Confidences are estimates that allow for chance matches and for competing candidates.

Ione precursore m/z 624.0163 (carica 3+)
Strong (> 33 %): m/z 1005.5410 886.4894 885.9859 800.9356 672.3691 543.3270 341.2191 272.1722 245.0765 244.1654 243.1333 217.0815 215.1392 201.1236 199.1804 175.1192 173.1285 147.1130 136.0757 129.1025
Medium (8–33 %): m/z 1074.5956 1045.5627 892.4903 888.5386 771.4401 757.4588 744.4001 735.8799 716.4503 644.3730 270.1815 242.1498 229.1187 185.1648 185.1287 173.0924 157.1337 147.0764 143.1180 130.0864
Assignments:
147.1130,y1 +K
244.1654,y2 +P
341.2191,y3 +P
800.9356,y13 2+
885.9859,y15 2+ +GI
270.1815,b3 +VGI
130.0864,y1-NH3
735.8799,y12-NH3 2+
129.1025,a2
886.4894,y15 2+ M+1
Call: VGIIQEIDKEEFKPPK
Reliability: 90%
Modifications: none; Calculated monoisotopic mass: 1869.0248 Da; Precursor mass error: +1.2 ppm; Bond coverage: 5 of 15; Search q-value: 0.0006; Species: Giardia intestinalis

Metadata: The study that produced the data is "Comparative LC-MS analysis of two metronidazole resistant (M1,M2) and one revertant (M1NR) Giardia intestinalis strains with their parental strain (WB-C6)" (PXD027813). Derived from Giardia lamblia ATCC 50803. Trophozoites grown to 80% confluence in TYI-S-33, PBS-washed pellets lysed in octyl glucopyranoside/6 M urea, reduced, alkylated, on-filter trypsin digest; label-free 150 min C18 reversed-phase gradient on Q Exactive Plus Orbitrap. Recorded for this sample: material: trophozoite cells; medium: TYI-S-33; strain: WB-C6; genotype: parental, metronidazole sensitive. The digesting enzyme was trypsin. Peptides were fragmented with HCD and the spectra were recorded on Q Exactive Plus.